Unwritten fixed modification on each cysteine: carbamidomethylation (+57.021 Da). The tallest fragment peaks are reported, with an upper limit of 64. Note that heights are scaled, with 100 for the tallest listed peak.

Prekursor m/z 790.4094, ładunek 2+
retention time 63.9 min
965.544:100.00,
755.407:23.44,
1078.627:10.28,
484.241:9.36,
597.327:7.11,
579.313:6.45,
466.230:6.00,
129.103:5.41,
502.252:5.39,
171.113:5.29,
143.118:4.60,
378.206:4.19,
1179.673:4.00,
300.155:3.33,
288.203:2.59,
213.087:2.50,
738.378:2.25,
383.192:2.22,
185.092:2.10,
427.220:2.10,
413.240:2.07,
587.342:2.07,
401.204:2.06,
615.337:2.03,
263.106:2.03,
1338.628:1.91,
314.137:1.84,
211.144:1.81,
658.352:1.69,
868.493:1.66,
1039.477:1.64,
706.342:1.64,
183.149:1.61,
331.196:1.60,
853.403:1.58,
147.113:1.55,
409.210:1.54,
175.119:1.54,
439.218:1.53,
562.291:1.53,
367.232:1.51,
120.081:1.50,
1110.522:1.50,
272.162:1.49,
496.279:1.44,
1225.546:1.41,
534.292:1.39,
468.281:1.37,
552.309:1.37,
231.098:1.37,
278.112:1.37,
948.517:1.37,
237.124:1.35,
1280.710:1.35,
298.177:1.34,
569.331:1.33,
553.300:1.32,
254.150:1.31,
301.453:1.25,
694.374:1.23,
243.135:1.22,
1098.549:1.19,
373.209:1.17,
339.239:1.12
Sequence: KLLDAWFTNTQDK (probable)
Mods: none | Chemical formula: C72H110N18O22 | Precursor mass error: +0.0 ppm | Matched intensity: 7% | Organism: Danio rerio | Neutral mass: 1578.804 Da | Residues the ladder does not order: K1-L2, T8-D12
Fragment ions: imm(F) (120.081) | y1-H2O (129.103) | y1 (147.113) | y6 (706.342) | y7 (853.403) | y8 (1039.477) | y9 (1110.522) | y10 (1225.546) | y11 (1338.628)
Likely also present: GIETTLPLPPSGELR (2+), giving b2 (171.113) | y1 (175.119) | y2 (288.203) | b3 (300.155) | b4 (401.204) | b5 (502.252) | b6 (615.337) | y6 (658.352) | y7 (755.407) | y9 (965.544) | y10 (1078.627) | y11 (1179.673) | y12 (1280.710)

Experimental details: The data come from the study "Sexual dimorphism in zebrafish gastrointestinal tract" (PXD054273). The sample is from Danio rerio. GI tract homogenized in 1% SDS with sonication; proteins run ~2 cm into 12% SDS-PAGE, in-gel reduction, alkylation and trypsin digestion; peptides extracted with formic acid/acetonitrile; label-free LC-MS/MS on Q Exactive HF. For digestion, trypsin was used. Mass spectrometer Q Exactive HF, fragmentation HCD.